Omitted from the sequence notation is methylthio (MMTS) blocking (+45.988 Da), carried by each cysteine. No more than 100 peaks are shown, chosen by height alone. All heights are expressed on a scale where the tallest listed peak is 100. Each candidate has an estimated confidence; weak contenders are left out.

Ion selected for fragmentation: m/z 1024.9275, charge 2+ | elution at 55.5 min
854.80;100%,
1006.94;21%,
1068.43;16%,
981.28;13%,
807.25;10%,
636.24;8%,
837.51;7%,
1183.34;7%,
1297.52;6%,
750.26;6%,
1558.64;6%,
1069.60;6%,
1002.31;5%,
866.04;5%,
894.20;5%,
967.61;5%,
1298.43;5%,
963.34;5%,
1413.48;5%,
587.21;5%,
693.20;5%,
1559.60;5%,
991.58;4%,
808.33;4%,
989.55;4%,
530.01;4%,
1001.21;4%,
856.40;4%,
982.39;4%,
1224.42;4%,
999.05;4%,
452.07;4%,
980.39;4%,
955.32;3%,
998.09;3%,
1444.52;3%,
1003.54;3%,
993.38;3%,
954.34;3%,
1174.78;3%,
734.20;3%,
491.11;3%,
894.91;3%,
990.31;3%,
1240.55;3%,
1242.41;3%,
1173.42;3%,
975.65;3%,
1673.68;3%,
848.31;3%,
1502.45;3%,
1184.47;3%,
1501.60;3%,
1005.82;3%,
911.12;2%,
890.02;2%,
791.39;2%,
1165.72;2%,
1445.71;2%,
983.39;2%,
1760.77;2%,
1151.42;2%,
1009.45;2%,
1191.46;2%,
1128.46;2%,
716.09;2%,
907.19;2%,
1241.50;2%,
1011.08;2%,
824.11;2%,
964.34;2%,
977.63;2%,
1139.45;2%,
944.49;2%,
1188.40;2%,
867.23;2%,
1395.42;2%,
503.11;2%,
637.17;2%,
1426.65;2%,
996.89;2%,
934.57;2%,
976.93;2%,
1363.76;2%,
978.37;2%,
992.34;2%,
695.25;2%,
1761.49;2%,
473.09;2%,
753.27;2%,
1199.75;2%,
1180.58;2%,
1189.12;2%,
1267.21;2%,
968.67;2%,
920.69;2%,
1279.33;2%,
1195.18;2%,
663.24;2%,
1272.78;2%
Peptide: GGFGGN(deam)GGFGGN(deam)GGFGGGPSYGGR (confidence 95%)
Modifications: deamidation on N6 and deamidation on N12; Monoisotopic mass: 2047.8409 Da; Mass error: -0.2 ppm; Matched intensity: 37%; Bond coverage: 14 of 23; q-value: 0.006; Protein match: FIP (Fungus-Induced Protein) Related (fipr-21, Q20277); Observed mass: 2047.840 Da
Matched peaks:
452.07 y4
636.24 y6
693.20 y7
750.26 y8
807.25 y9
954.34 y10
1068.43 y12
1183.34 y13
1240.55 y14
1297.52 y15
1444.52 y16
1501.60 y17
1558.64 y18
1673.68 y19
491.11 b6
981.28 b12
1242.41 b15
1413.48 b18
993.38 y11-H2O
473.09 b6-H2O
587.21 b8-H2O
734.20 b9-H2O
848.31 b11-H2O
963.34 b12-H2O
1224.42 b15-H2O
1395.42 b18-H2O
637.17 y6 M+1
808.33 y9 M+1
982.39 b12 M+1
1069.60 y12 M+1
1184.47 y13 M+1
1241.50 y14 M+1
1298.43 y15 M+1
1445.71 y16 M+1
1502.45 y17 M+1
1559.60 y18 M+1

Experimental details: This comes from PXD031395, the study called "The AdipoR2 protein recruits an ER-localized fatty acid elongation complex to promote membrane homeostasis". Species in the dataset: Caenorhabditis elegans and Homo sapiens. Recorded for this sample: material: whole worms; genotype: HA::PAQR-2 (endogenous tag); extract: anti-HA immunoprecipitate; method: Orbitrap Fusion, CID ion trap. Digestion enzyme: trypsin. Fragmentation type: CID. Fragment tolerance: 0.5 m/z.